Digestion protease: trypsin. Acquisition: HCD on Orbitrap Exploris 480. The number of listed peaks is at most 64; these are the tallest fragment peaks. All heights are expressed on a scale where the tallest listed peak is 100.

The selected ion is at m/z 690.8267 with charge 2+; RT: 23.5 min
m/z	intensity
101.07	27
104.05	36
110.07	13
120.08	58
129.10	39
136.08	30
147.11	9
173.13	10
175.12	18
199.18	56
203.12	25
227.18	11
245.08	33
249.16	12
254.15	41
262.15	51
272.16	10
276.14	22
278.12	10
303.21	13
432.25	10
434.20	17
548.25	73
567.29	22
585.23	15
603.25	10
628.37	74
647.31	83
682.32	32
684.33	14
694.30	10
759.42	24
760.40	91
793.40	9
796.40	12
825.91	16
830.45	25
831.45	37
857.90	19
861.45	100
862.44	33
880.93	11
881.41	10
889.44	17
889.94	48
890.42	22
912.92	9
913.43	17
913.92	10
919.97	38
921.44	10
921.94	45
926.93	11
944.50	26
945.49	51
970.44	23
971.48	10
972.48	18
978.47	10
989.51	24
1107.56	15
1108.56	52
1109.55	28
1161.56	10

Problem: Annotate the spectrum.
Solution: 175.12 (y1) | 262.15 (y2) | 434.20 (y4) | 548.25 (y5) | 647.31 (y6) | 760.40 (y7) | 861.45 (y8) | 989.51 (y9) | 245.08 (b2) | 972.48 (y9-NH3) | 603.25 (b5-H2O) | 682.32 (precursor-NH3++) | 101.07 (imm. Q) | 120.08 (imm. F)

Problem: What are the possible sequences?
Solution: EDFQTLVNGDSR
Estimated probability: 0.99
Alternative assignments: n/a

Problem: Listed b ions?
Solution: b2.

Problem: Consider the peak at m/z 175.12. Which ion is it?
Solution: At m/z 175.12 the ion is y1, which denotes the last residue (R), charge 1+.

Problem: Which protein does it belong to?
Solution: Adenylosuccinate lyase (DEACI_1631, A0A8S0W2T4), residues 387 to 398.

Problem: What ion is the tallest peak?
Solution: The signal at m/z 861.45 is annotated y8: the last 8 residues (TLVNGDSR), charge 1+.